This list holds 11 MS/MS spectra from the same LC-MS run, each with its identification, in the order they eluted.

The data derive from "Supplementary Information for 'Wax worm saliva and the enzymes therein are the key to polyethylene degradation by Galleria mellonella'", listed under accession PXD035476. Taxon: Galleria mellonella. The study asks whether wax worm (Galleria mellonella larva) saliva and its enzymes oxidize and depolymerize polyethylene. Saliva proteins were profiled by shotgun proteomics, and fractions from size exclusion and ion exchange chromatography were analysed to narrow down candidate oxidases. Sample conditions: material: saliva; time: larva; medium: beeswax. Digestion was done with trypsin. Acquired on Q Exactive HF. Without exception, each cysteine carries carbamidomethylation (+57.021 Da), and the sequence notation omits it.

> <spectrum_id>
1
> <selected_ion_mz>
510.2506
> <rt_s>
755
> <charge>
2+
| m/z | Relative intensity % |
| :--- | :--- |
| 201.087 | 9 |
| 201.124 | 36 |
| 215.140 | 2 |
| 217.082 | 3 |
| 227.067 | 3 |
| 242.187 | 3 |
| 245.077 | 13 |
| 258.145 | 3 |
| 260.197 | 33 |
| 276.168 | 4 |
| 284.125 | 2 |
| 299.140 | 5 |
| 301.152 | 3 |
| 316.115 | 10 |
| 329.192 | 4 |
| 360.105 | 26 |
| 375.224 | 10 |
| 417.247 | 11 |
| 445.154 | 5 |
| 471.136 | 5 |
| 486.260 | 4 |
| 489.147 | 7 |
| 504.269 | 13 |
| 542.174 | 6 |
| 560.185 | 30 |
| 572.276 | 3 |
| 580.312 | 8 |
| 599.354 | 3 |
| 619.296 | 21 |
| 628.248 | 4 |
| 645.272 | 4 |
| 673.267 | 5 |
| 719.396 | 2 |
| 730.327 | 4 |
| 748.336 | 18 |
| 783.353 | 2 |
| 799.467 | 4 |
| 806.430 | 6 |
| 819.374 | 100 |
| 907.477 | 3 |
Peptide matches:
1. SIAEDEDIK (99%)
Fragment ions: 260.197 -> y2 | 375.224 -> y3 | 504.269 -> y4 | 619.296 -> y5 | 748.336 -> y6 | 819.374 -> y7 | 201.124 -> b2 | 645.272 -> b6 | 242.187 -> y2-H2O | 486.260 -> y4-H2O | 730.327 -> y6-H2O | 201.087 -> int AE | 217.082 -> int ED-CO | 227.067 -> int ED-H2O | 245.077 -> int ED | 316.115 -> int AED | 360.105 -> int DED | 445.154 -> int AEDE | 489.147 -> int EDED

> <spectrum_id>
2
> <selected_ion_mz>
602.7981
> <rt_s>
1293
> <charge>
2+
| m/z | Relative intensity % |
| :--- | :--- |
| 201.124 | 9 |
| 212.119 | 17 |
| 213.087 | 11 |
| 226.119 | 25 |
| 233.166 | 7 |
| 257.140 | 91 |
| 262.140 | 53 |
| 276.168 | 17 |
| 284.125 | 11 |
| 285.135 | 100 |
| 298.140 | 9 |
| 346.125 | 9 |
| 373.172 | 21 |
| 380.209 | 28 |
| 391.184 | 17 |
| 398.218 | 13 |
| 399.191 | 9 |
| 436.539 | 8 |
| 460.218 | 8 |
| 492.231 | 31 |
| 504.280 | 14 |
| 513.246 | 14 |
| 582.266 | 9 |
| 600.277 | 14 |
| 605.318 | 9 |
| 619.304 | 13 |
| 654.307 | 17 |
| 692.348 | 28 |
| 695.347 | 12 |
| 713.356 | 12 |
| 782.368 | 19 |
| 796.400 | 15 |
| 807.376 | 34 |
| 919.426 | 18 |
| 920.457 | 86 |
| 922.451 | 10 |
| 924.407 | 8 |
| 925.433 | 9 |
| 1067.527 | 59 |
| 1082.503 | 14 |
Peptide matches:
1. HFIDSLTEDK (99%)
Fragment ions: 262.140 -> y2 | 391.184 -> y3 | 492.231 -> y4 | 605.318 -> y5 | 692.348 -> y6 | 807.376 -> y7 | 920.457 -> y8 | 1067.527 -> y9 | 285.135 -> b2 | 398.218 -> b3 | 513.246 -> b4 | 600.277 -> b5 | 713.356 -> b6 | 373.172 -> y3-H2O | 380.209 -> b3-H2O | 582.266 -> b5-H2O | 695.347 -> b6-H2O | 796.400 -> b7-H2O | 925.433 -> b8-H2O | 257.140 -> a2 | 201.124 -> int SL | 346.125 -> int TED

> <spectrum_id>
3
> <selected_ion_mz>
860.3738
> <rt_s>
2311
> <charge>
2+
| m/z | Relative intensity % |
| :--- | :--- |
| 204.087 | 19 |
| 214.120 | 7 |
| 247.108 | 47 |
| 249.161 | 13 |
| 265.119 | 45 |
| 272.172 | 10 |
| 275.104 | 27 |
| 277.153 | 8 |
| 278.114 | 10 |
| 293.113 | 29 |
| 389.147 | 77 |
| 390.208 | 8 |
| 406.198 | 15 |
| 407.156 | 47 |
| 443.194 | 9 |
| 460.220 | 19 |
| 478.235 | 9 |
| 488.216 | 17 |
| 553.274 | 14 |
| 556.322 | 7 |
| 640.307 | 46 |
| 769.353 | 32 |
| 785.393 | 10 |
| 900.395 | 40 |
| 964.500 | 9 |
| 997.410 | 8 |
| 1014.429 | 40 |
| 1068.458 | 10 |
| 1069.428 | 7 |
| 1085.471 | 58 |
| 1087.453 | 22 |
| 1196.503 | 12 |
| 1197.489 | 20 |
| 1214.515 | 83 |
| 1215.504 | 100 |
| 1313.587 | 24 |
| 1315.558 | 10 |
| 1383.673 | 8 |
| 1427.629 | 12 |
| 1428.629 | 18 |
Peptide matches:
1. EYNVEANMESYTNR (99%)
Fragment ions: 390.208 -> y3 | 553.274 -> y4 | 640.307 -> y5 | 769.353 -> y6 | 900.395 -> y7 | 1014.429 -> y8 | 1085.471 -> y9 | 1214.515 -> y10 | 1313.587 -> y11 | 1427.629 -> y12 | 293.113 -> b2 | 407.156 -> b3 | 997.410 -> y8-NH3 | 1068.458 -> y9-NH3 | 1196.503 -> y10-H2O | 1197.489 -> y10-NH3 | 275.104 -> b2-H2O | 389.147 -> b3-H2O | 488.216 -> b4-H2O | 265.119 -> a2 | 214.120 -> int NV | 278.114 -> int YN | 1428.629 -> y12 M+1

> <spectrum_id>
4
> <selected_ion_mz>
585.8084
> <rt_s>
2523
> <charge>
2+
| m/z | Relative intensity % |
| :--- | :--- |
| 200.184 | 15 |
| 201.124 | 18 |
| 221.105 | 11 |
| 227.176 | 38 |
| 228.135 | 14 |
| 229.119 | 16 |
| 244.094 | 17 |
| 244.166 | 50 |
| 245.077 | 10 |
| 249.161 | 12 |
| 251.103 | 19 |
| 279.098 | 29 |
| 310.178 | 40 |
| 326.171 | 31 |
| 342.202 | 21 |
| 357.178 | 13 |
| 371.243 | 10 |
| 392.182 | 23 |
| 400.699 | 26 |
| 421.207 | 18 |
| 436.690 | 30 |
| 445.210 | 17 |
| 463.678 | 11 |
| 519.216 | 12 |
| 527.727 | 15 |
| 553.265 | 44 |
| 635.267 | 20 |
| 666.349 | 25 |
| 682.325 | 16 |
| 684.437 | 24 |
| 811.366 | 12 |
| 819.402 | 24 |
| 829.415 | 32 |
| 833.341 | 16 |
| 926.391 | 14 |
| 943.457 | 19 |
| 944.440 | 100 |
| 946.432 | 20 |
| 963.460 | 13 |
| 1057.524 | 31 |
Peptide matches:
1. ILDYINEYK (99%)
Fragment ions: 310.178 -> y2 | 553.265 -> y4 | 666.349 -> y5 | 829.415 -> y6 | 944.440 -> y7 | 1057.524 -> y8 | 227.176 -> b2 | 342.202 -> b3 | 421.207 -> y3-H2O | 357.178 -> int INE | 392.182 -> int LDY

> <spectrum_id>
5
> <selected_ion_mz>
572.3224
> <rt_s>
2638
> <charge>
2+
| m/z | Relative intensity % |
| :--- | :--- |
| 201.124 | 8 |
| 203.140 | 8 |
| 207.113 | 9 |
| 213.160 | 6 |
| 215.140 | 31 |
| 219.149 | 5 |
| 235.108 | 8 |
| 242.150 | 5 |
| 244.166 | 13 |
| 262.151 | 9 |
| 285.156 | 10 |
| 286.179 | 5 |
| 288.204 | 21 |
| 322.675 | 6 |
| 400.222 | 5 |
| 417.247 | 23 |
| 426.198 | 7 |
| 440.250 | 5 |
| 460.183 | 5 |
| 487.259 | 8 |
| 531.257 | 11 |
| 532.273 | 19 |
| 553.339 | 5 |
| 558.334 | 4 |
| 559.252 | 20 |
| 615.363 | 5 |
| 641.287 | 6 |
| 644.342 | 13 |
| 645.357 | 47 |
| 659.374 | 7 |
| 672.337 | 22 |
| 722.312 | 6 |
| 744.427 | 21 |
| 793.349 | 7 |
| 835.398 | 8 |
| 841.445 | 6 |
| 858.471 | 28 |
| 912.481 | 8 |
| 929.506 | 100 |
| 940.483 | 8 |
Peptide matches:
1. TIANVIDEIR (99%)
Fragment ions: 288.204 -> y2 | 417.247 -> y3 | 532.273 -> y4 | 645.357 -> y5 | 744.427 -> y6 | 858.471 -> y7 | 929.506 -> y8 | 215.140 -> b2 | 286.179 -> b3 | 400.222 -> b4 | 841.445 -> y7-NH3 | 912.481 -> y8-NH3 | 213.160 -> int VI | 285.156 -> int ANV

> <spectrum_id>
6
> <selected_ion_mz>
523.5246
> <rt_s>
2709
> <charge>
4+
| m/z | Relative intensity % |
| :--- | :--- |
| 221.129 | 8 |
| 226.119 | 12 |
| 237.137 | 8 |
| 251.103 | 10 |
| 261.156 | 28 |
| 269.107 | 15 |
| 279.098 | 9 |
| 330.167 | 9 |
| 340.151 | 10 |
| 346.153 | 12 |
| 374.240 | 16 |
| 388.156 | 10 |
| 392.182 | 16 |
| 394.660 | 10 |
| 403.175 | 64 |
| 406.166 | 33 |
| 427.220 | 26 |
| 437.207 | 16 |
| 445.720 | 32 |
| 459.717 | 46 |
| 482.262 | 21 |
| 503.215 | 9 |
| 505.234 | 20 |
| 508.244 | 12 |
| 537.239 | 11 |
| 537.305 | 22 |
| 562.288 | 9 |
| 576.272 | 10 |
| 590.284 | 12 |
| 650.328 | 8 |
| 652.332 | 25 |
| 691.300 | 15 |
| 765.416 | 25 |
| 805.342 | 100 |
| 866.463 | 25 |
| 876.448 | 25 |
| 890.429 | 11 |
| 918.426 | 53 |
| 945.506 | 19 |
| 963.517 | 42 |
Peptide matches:
1. MHHVADNIPIPTLDYLNK (99%)
Fragment ions: 261.156 -> y2 | 374.240 -> y3 | 537.305 -> y4 | 652.332 -> y5 | 765.416 -> y6 | 866.463 -> y7 | 963.517 -> y8 | 482.262 -> y8 2+ | 269.107 -> b2 | 406.166 -> b3 | 505.234 -> b4 | 576.272 -> b5 | 691.300 -> b6 | 346.153 -> b6 2+ | 805.342 -> b7 | 403.175 -> b7 2+ | 918.426 -> b8 | 459.717 -> b8 2+ | 508.244 -> b9 2+ | 945.506 -> y8-H2O | 388.156 -> b3-H2O | 394.660 -> b7-NH3 2+ | 890.429 -> a8 | 237.137 -> int HV | 251.103 -> int DY-CO | 279.098 -> int DY | 330.167 -> int TLD | 392.182 -> int LDY | 427.220 -> int PTLD | 590.284 -> int PTLDY

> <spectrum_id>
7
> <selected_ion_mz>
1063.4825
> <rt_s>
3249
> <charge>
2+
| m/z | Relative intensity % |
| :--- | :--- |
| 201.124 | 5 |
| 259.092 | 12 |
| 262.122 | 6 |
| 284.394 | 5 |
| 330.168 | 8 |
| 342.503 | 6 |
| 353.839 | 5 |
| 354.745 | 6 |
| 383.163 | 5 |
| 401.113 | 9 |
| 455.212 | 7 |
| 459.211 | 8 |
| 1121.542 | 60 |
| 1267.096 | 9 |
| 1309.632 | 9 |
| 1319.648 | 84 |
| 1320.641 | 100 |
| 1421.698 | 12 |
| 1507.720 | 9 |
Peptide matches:
1. SLEECSTPTPGNMAESLFR (90%)
Fragment ions: 1121.542 -> y10 | 1319.648 -> y12 | 1507.720 -> y14 | 201.124 -> b2 | 330.168 -> b3 | 459.211 -> b4 | 259.092 -> int EE | 1320.641 -> y12 M+1

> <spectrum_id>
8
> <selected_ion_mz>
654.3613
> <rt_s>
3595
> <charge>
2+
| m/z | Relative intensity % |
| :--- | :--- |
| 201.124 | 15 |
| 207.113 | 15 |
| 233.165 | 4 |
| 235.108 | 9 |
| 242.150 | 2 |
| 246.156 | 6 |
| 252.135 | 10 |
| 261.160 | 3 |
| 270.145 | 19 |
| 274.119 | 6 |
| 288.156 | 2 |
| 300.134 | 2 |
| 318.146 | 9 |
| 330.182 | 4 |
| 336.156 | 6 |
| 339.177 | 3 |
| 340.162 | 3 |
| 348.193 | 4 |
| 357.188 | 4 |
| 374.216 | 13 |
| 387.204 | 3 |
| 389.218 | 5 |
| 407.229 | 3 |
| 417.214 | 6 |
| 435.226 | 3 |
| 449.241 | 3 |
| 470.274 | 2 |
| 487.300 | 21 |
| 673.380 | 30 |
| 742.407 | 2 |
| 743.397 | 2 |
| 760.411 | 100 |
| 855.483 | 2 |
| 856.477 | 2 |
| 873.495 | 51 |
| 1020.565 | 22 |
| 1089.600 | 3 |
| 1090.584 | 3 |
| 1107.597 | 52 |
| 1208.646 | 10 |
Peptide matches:
1. VTSFLSWIQAR (85%)
2. VTSFISWIQAR (15%)
The I/L forms fit the peaks equally well.
Fragment ions under the best match: 246.156 -> y2 | 374.216 -> y3 | 487.300 -> y4 | 673.380 -> y5 | 760.411 -> y6 | 873.495 -> y7 | 1020.565 -> y8 | 1107.597 -> y9 | 1208.646 -> y10 | 201.124 -> b2 | 288.156 -> b3 | 435.226 -> b4 | 357.188 -> y3-NH3 | 470.274 -> y4-NH3 | 742.407 -> y6-H2O | 855.483 -> y7-H2O | 856.477 -> y7-NH3 | 270.145 -> b3-H2O | 417.214 -> b4-H2O | 407.229 -> a4 | 207.113 -> int SF-CO | 233.165 -> int FL-CO | 235.108 -> int SF | 242.150 -> int IQ | 261.160 -> int FL | 274.119 -> int SW | 318.146 -> int TSF-H2O | 330.182 -> int SFL-H2O | 336.156 -> int TSF | 348.193 -> int SFL | 387.204 -> int LSW | 449.241 -> int TSFL

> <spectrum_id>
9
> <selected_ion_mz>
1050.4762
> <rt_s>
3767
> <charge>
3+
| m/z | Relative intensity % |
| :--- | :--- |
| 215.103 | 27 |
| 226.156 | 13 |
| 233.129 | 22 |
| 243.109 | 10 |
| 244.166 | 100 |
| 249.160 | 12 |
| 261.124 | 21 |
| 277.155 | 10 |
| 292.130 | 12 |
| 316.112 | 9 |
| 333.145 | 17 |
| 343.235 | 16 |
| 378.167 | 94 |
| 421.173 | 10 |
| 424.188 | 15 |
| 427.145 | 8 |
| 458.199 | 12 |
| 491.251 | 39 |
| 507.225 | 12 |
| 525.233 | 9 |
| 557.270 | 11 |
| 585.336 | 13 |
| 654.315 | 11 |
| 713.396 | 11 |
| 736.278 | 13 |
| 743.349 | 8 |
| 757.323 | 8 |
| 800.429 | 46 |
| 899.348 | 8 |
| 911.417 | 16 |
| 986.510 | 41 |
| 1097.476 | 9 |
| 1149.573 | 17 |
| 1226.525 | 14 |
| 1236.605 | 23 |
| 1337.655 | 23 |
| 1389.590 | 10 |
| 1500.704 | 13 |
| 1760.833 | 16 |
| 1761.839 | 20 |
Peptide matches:
1. DVYIYQEGEEYPYYTSYWSQNQVPK (99%)
Fragment ions: 244.166 -> y2 | 343.235 -> y3 | 585.336 -> y5 | 713.396 -> y6 | 800.429 -> y7 | 986.510 -> y8 | 1149.573 -> y9 | 1236.605 -> y10 | 1337.655 -> y11 | 1500.704 -> y12 | 1760.833 -> y14 | 215.103 -> b2 | 378.167 -> b3 | 491.251 -> b4 | 654.315 -> b5 | 911.417 -> b7 | 1097.476 -> b9 | 1226.525 -> b10 | 1389.590 -> b11 | 226.156 -> y2-H2O | 233.129 -> int YP-CO | 243.109 -> int QN | 249.160 -> int YI-CO | 261.124 -> int YP | 277.155 -> int YI | 292.130 -> int YQ | 316.112 -> int EGE | 421.173 -> int YQE | 424.188 -> int YPY | 458.199 -> int SQNQ | 525.233 -> int PYYT | 1761.839 -> y14 M+1

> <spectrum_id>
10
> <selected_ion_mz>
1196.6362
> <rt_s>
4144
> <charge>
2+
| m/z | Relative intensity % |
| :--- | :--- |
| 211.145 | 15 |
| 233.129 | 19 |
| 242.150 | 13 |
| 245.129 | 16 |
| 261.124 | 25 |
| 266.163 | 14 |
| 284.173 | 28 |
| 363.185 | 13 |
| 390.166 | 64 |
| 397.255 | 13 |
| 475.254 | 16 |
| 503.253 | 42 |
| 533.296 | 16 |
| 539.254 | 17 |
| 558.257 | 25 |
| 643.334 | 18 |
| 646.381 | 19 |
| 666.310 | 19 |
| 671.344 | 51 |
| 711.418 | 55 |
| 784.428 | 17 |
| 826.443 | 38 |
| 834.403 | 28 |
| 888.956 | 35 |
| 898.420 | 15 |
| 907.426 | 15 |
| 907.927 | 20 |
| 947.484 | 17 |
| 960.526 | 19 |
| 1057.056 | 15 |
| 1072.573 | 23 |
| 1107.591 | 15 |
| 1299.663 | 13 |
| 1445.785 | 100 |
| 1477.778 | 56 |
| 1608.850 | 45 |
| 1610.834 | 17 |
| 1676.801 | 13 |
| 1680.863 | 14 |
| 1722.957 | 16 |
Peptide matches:
1. IPAPYEIYPYLFVDSNILHK (90%)
Fragment ions: 284.173 -> y2 | 397.255 -> y3 | 711.418 -> y6 | 826.443 -> y7 | 1072.573 -> y9 | 1445.785 -> y12 | 1608.850 -> y13 | 211.145 -> b2 | 671.344 -> b6 | 784.428 -> b7 | 947.484 -> b8 | 266.163 -> y2-H2O | 390.166 -> int PYE | 475.254 -> int LFVD | 503.253 -> int PYEI | 558.257 -> int PAPYE

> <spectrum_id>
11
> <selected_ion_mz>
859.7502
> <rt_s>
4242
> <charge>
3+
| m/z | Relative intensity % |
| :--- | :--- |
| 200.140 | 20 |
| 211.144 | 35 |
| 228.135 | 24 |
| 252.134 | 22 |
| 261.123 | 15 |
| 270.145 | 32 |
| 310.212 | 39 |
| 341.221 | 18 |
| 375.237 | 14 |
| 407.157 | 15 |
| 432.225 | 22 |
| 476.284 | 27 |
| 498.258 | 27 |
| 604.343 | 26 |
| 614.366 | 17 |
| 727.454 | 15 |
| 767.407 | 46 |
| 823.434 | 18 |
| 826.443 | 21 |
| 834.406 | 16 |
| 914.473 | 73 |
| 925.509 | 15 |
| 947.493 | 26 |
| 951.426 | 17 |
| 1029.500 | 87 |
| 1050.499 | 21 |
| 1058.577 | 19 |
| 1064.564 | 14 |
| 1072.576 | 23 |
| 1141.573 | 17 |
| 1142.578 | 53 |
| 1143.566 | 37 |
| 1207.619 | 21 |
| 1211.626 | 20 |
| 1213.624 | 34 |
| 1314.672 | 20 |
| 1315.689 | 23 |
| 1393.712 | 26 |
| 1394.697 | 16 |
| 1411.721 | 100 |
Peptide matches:
1. SSINYENMNIPTALDFYQTSLR (90%)
Fragment ions: 375.237 -> y3 | 476.284 -> y4 | 604.343 -> y5 | 767.407 -> y6 | 914.473 -> y7 | 1029.500 -> y8 | 1142.578 -> y9 | 1213.624 -> y10 | 1314.672 -> y11 | 1411.721 -> y12 | 1393.712 -> y12-H2O | 1394.697 -> y12-NH3 | 270.145 -> b3-H2O | 200.140 -> int IN-CO | 211.144 -> int IP | 228.135 -> int IN | 407.157 -> int NYE | 498.258 -> int PTALD